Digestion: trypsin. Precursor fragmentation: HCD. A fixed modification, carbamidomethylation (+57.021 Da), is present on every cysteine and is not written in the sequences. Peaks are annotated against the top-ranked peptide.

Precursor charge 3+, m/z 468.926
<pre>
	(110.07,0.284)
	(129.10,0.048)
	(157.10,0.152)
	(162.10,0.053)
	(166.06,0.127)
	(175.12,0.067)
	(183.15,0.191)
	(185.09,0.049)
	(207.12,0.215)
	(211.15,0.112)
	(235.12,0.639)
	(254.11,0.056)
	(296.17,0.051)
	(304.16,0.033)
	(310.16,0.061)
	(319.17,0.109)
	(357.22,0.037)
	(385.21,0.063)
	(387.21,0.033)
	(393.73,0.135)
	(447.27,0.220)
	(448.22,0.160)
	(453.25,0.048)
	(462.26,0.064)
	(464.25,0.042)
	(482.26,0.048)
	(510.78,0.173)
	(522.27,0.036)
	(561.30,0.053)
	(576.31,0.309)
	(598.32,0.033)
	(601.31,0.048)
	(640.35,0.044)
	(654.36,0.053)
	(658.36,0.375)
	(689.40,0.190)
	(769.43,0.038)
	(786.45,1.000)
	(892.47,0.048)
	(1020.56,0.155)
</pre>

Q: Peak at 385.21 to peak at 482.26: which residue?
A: It works out to 97.05, which fits proline (P) (residue mass 97.05).

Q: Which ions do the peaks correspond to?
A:
447.27	y4
576.31	y5
689.40	y6
786.45	y7
393.73	y7++
462.26	y8++
1020.56	y9
510.78	y9++
654.36	y12++
185.09	b2
385.21	b4
482.26	b5
310.16	b6++
129.10	y1-H2O
769.43	y7-NH3
453.25	y8-H2O++
254.11	b3-H2O
464.25	b5-H2O
601.31	b6-H2O
157.10	a2
357.22	a4
183.15	internal-LP-CO
207.12	internal-PH-CO
211.15	internal-LP
235.12	internal-PH
640.35	internal-PLEGSR
110.07	immonium H

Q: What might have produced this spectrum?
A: PSSLPHPLEGSRK - 99%